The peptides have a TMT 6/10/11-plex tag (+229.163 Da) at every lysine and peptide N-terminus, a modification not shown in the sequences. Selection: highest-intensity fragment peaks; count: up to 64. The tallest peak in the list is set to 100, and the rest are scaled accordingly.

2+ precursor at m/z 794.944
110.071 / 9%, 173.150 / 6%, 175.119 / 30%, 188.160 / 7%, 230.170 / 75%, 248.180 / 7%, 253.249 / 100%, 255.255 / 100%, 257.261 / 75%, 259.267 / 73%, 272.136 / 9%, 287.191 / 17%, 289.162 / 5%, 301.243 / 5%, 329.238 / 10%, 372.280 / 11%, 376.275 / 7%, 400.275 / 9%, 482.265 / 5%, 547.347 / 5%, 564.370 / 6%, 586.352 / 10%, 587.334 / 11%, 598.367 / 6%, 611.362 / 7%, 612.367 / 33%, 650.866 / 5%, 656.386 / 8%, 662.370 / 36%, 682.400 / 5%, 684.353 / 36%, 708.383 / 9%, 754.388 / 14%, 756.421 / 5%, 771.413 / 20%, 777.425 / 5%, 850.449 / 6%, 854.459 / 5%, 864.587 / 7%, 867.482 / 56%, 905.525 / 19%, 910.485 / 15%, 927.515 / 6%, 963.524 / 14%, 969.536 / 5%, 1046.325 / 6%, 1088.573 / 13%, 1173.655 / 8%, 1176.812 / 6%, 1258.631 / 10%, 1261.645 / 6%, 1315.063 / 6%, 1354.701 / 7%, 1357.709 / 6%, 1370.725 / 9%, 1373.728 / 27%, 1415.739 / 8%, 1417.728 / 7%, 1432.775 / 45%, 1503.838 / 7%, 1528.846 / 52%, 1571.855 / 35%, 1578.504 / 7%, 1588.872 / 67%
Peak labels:
175.12 y(1) +R
289.16 y(2) +N
598.37 y(5) +PLV
905.53 y(8) +LGH
287.19 b(1) +G
400.28 b(2) +L
547.35 b(3) +F
684.35 b(4) +D[Cation:Na]
854.46 b(6) +LG
1088.57 b(8) +HP
650.87 b(10)²⁺ +LV
272.14 y(2)-NH3
372.28 a(2)
1588.87 precursor
110.07 imm(H)
230.17 tag ion
Rank 1: GLFDLGHPLVNR, carrying a sodium ion in place of a proton (+21.982 Da) at an undetermined site (prob. 40%)

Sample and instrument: This sample is of Lathyrus oleraceus subsp. oleraceus origin. Protease: trypsin. Acquisition instrument: Q Exactive.